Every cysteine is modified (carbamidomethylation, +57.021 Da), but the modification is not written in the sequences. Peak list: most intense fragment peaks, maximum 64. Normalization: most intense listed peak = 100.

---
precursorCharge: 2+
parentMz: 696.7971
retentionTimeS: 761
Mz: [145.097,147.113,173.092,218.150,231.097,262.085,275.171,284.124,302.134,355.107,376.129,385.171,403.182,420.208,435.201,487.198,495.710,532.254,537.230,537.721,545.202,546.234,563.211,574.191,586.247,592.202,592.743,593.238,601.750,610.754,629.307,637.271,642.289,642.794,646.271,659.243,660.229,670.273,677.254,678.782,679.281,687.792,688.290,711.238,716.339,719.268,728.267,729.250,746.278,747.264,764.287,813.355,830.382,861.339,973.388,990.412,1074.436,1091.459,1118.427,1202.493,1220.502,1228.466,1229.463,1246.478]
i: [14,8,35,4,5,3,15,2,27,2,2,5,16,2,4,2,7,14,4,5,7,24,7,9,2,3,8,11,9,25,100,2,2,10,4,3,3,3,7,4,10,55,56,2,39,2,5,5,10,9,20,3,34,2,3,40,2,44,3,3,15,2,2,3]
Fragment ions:
145.10,a2
147.11,y1
173.09,b2
218.15,y2
231.10,internal ET
262.09,internal TC
275.17,y3
284.12,b3-H2O
302.13,b3
376.13,internal TCN
385.17,b4-H2O
403.18,b4
435.20,y4
487.20,y9-NH3^2+
495.71,y9^2+
532.25,y5
537.23,y10-H2O^2+
537.72,y10-NH3^2+
545.20,b5-H2O
546.23,y10^2+
563.21,b5
601.75,y11-H2O^2+
610.75,y11^2+
629.31,y6
637.27,y12-H2O^2+
646.27,y12^2+
659.24,b6-H2O
660.23,b6-NH3
677.25,b6
687.79,p-H2O^2+
688.29,p-NH3^2+
716.34,y7
746.28,b7-H2O
747.26,b7-NH3
764.29,b7
813.36,y8-NH3
830.38,y8
861.34,b8
973.39,y9-NH3
990.41,y9
1074.44,y10-NH3
1091.46,y10
1118.43,b10
1202.49,y11-H2O
1220.50,y11
1228.47,b12-H2O
1229.46,b12-NH3
1246.48,b12
Best candidate: TAETCNSPPCGAK (very strong, 99%)
Mods: only the fixed ones
Molecular formula: C54H89N17O22S2
Theoretical neutral mass: 1391.5810 Da
Precursor error: -0.9 ppm
Matched intensity: 90%
Order not shown by the fragments: none

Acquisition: Tandem mass spectra were obtained by HCD. Source: synthetic peptides.